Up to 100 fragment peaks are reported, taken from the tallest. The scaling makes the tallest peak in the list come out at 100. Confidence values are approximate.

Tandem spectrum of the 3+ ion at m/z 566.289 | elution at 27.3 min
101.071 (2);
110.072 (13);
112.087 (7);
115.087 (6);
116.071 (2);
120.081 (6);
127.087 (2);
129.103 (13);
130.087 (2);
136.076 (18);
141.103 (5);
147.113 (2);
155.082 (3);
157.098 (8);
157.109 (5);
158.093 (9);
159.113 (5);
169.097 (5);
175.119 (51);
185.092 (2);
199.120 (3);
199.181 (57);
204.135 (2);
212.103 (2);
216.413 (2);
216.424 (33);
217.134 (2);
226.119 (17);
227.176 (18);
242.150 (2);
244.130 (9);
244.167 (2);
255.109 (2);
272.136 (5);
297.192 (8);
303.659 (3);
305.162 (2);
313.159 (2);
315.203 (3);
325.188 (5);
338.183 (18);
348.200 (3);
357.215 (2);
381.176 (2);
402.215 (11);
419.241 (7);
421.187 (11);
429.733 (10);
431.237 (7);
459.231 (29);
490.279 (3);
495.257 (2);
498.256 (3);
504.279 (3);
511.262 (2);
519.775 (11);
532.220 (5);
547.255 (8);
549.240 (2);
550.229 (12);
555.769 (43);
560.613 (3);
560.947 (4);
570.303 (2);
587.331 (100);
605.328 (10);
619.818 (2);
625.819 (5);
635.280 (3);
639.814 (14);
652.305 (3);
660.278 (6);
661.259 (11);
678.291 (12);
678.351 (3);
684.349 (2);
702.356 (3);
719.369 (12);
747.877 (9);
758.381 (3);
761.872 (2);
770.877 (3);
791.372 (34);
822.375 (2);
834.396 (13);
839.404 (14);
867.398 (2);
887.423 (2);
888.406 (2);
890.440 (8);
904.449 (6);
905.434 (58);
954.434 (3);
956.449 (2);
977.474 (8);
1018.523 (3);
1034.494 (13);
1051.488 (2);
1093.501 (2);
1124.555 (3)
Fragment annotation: 101.071 immonium Q, 112.087 immonium R-NH3, 120.081 immonium F, 157.109 y1-H2O, 158.093 y1-NH3, 175.119 y1, 305.162 y2-NH3, 313.159 b3-H2O, 381.176 PPAD internal, 402.215 y3-NH3, 419.241 y3, 429.733 y7++, 431.237 a4, 459.231 b4, 490.279 y4, 498.256 b9++, 547.255 b10-NH3++, 555.769 b10++, 560.613 precursor-NH3+++, 560.947 precursor-NH3+++ isotope, 570.303 y5-NH3, 587.331 y5, 619.818 y11++, 639.814 b12++, 652.305 PPADRD internal, 684.349 y6-H2O, 702.356 y6, 761.872 b14++, 770.877 y14++, 822.375 b8-NH3, 839.404 b8, 1093.501 b10-NH3, 1124.555 y10-NH3
Candidate peptides:
#1 RSSQPPADRDPAPFR [99%]
Mods: none; Monoisotopic mass: 1695.8441 Da; Explained intensity: 39%; Bonds covered: 8 of 14; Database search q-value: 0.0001; Source protein: Cleavage and polyadenylation specificity factor subunit 1 (CPSF1, Q10570); Organism: Homo sapiens; Precursor neutral mass: 1695.845 Da
Likely co-fragmented peptide: VGSVLQEGC[+57.0215]GK [z=2] - 147.113 y1, 157.098 b2, 204.135 y2, 244.130 b3, 421.187 y4, 550.229 y5, 678.291 y6, 791.372 y7, 890.440 y8, 977.474 y9, 1034.494 y10

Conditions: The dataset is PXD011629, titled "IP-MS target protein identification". Experimental condition: material: SDS-PAGE gel band of immunoprecipitate; treatment: immunoprecipitation with monoclonal antibody; extract: antibody pull-down, in-gel digest. Protein digestion was performed with trypsin. Ions fragmented via HCD.